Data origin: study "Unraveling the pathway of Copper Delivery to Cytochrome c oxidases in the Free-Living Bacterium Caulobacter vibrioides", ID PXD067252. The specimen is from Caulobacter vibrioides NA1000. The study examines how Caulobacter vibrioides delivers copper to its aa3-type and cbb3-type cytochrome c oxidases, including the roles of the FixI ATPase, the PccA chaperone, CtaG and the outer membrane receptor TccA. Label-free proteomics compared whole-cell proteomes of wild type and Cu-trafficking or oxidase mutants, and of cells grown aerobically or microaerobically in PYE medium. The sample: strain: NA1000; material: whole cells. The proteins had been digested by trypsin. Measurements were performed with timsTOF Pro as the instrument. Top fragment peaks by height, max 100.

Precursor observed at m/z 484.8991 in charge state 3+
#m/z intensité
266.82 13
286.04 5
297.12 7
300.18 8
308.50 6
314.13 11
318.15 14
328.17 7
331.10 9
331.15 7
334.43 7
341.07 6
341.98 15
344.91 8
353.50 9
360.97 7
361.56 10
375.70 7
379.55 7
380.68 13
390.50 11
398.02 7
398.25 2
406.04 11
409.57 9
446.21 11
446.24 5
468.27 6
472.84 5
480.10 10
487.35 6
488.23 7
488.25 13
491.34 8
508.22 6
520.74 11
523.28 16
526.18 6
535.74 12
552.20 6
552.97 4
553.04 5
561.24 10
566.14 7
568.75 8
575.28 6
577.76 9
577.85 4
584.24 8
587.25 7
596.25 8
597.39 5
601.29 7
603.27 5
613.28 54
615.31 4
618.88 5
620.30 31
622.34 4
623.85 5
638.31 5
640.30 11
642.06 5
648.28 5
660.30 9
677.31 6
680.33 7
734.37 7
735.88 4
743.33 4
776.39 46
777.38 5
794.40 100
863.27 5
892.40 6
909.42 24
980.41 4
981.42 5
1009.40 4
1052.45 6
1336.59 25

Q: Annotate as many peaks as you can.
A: 794.40 = y6+ | 909.42 = y7+ +D | 520.74 = y8++ +M | 577.76 = y9++ +N | 613.28 = y10++ +A | 677.31 = y11++ +Q | 680.33 = y5-NH3+ | 776.39 = y6-H2O+ | 777.38 = y6-NH3+ | 892.40 = y7-NH3+ | 446.21 = y7-H2O++ | 568.75 = y9-H2O++ | 1336.59 = y11-NH3+

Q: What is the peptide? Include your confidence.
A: VQANMDPNHRDR (0.99)

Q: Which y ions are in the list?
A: y6, y7, y8, y9, y10 and y11.

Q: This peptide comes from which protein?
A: Peptide chain release factor 3 (prfC, A0A0H3C769), residues 308 to 319.

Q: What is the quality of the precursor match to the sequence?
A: The theoretical value, m/z 484.8969, yields a relative error of +4.6 ppm.